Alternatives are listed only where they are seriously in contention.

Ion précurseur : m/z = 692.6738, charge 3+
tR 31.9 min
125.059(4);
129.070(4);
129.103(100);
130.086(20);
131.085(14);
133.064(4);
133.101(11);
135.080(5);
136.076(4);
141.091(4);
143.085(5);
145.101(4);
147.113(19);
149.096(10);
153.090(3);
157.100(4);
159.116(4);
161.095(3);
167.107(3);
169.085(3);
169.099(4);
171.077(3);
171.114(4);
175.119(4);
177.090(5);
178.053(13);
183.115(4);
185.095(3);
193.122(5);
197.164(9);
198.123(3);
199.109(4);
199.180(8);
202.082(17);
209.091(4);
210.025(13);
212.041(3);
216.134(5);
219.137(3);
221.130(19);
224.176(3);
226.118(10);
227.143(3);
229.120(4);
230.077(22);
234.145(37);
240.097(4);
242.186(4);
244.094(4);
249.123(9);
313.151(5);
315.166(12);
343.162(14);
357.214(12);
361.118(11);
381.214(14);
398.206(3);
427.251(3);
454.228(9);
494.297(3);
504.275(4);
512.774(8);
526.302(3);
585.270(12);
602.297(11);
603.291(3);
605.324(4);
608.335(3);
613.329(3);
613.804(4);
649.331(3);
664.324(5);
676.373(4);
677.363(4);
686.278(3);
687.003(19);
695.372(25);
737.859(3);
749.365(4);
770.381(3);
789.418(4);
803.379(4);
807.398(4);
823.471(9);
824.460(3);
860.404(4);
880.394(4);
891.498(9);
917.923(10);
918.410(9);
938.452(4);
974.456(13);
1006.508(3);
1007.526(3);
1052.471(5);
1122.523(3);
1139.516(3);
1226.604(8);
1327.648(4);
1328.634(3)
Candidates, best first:
1. KLDNMFTSDSNKSNLFSK | 0.99
Mods: none
Chemical formula: C89H142N24O31S
Mass error: +0.1 ppm
Species: Dictyostelium discoideum
Measured neutral mass: 2075.000 Da
What each peak is: 129.103 (y1-H2O) | 130.086 (y1-NH3) | 147.113 (y1) | 216.134 (y2-H2O) | 224.176 (b2-H2O) | 234.145 (y2) | 242.186 (b2) | 315.166 (SNL internal) | 343.162 (LDN internal) | 357.214 (b3) | 361.118 (DNM internal) | 381.214 (y3) | 454.228 (b4-NH3) | 494.297 (y4) | 512.774 (y9^2) | 585.270 (b5-NH3) | 602.297 (b5) | 608.335 (y5) | 613.804 (y11^2) | 664.324 (y12^2) | 677.363 (y6-H2O) | 687.003 (p-NH3^3) | 695.372 (y6) | 737.859 (y13^2) | 749.365 (b6) | 803.379 (y14^2) | 823.471 (y7) | 860.404 (y15^2) | 917.923 (y16^2) | 974.456 (y17^2) | 1052.471 (b9) | 1226.604 (y11) | 1327.648 (y12)

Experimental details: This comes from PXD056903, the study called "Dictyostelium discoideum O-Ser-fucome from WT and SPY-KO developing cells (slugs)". Taxon: Dictyostelium discoideum. Sample details: strain: AX3; genotype: wild type; treatment: immunoprecipitation with anti-O-Ser-fucose antibody; extract: anti-FOS immunoprecipitate. Cleaved with trypsin. Fragmentation by HCD; spectra measured on Q Exactive Plus.